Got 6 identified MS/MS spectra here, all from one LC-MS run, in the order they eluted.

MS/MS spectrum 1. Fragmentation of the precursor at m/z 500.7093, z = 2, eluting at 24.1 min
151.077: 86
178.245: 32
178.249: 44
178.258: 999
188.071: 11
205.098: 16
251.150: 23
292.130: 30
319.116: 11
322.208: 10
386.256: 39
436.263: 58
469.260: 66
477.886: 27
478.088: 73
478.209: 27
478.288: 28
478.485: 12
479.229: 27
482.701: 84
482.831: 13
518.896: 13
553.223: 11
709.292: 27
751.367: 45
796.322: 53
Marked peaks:
205.10,y_1
292.13,y_2
709.29,b_7
796.32,b_8
Peptide candidates:
1. HSNPEGSSW [0.90]

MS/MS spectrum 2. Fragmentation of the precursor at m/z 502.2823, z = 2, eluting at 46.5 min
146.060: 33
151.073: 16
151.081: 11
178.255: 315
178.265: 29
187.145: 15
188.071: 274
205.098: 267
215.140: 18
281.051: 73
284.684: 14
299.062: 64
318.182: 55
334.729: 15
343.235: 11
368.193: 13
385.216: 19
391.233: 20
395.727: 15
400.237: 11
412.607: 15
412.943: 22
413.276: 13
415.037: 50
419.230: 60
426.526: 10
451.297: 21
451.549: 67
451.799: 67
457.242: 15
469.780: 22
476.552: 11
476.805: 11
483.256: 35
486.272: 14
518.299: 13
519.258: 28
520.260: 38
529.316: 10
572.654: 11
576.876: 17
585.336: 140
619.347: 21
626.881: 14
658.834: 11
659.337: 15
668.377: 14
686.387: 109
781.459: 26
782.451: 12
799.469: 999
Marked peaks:
205.10,y_1
318.18,y_2
419.23,y_3
518.30,y_4
619.35,y_5
385.22,b_4
486.27,b_5
585.34,b_6
686.39,b_7
799.47,b_8
400.24,b_8^2+
368.19,b_4-NH3
668.38,b_7-H2O
781.46,b_8-H2O
782.45,b_8-NH3
391.23,b_8-H2O^2+
187.15,int. TI-CO
215.14,int. TI
Peptide candidates:
1. KAGQTVTIW [0.99]

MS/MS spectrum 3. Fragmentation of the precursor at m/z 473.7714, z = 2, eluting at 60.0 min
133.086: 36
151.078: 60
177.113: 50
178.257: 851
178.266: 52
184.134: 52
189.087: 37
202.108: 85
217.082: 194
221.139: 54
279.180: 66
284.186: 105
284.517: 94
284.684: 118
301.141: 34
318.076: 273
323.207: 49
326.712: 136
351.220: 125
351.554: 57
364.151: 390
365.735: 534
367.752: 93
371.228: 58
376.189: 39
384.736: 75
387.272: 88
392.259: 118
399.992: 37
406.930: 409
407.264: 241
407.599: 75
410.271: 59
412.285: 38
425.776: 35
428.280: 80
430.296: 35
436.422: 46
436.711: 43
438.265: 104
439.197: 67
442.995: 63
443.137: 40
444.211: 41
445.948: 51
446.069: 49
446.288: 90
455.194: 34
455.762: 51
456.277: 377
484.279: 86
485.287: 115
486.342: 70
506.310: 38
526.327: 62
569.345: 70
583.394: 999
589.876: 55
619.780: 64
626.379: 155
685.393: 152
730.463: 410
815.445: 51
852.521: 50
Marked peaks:
387.27,y_3
486.34,y_4
583.39,y_5
730.46,y_6
365.74,y_6^2+
217.08,b_2
364.15,b_3
815.45,b_7
189.09,a_2
Peptide candidates:
1. TDFPVRVL [0.99]

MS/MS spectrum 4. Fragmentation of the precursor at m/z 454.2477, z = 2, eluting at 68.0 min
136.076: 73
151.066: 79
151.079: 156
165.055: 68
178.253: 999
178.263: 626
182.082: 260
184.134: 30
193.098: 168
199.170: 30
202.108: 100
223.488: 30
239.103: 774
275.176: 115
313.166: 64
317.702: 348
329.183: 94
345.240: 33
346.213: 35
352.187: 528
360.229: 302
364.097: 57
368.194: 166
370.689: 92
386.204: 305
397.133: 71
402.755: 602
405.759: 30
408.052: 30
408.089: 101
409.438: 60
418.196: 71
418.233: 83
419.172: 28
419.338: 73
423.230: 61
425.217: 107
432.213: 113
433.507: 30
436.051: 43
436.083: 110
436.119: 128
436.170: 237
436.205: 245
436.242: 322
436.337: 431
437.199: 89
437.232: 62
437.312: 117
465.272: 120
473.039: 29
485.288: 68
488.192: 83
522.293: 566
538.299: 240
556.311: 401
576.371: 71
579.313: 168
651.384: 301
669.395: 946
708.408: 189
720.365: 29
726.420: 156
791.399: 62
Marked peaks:
182.08,y_1
239.10,y_2
352.19,y_3
465.27,y_4
522.29,y_5
579.31,y_6
329.18,b_4
386.20,b_5
556.31,b_7
669.40,b_8
726.42,b_9
368.19,b_5-H2O
425.22,b_6-H2O
538.30,b_7-H2O
651.38,b_8-H2O
708.41,b_9-H2O
136.08,imm Y
Peptide candidates:
1. GLGTGGILGY [0.99]

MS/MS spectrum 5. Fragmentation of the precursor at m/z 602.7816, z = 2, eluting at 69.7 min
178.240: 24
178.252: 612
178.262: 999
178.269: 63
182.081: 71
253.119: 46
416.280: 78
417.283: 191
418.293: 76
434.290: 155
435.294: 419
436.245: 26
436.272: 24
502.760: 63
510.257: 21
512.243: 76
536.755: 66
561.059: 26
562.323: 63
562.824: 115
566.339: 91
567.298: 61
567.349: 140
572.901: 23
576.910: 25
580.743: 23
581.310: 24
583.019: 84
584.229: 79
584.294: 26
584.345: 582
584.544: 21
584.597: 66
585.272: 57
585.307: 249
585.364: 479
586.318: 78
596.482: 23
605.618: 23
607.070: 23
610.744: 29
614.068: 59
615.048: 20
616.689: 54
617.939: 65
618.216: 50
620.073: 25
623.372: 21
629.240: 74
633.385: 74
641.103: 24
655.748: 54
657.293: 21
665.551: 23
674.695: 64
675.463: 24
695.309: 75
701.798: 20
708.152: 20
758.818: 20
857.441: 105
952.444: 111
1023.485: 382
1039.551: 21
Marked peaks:
182.08,y_1
253.12,y_2
510.26,y_5
657.29,y_6
695.31,b_6
952.44,b_9
1023.49,b_10
Peptide candidates:
1. YVGDLM[+15.9949]GSLAY [0.90]

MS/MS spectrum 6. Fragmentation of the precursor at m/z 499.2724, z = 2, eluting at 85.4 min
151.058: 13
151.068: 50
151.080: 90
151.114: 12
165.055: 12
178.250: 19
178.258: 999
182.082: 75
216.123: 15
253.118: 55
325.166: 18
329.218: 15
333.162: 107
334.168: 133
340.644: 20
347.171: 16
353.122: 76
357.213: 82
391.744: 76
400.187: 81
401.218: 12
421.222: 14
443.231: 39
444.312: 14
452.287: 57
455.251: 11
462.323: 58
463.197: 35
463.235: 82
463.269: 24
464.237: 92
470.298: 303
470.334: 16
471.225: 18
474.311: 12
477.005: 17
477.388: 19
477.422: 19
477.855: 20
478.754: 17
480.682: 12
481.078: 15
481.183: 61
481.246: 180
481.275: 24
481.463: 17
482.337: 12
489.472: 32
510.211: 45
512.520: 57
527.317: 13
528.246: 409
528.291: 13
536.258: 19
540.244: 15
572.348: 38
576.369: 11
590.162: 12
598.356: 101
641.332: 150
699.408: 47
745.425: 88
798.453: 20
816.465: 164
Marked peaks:
182.08,y_1
253.12,y_2
400.19,y_3
471.23,y_4
528.25,y_5
641.33,y_6
357.21,b_4
470.30,b_5
527.32,b_6
598.36,b_7
745.43,b_8
816.47,b_9
452.29,b_5-H2O
798.45,b_9-H2O
329.22,a_4
347.17,int. GAFA
Peptide candidates:
1. SVGLLGAFAY [0.99]

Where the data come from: The sample under study is from Homo sapiens. The sample: material: brain tumor tissue; clinical group: medulloblastoma; extract: HLA class I immunoprecipitation (W6/32). Digestion protocol: none (no protease). Acquisition: CID on Orbitrap Fusion Lumos.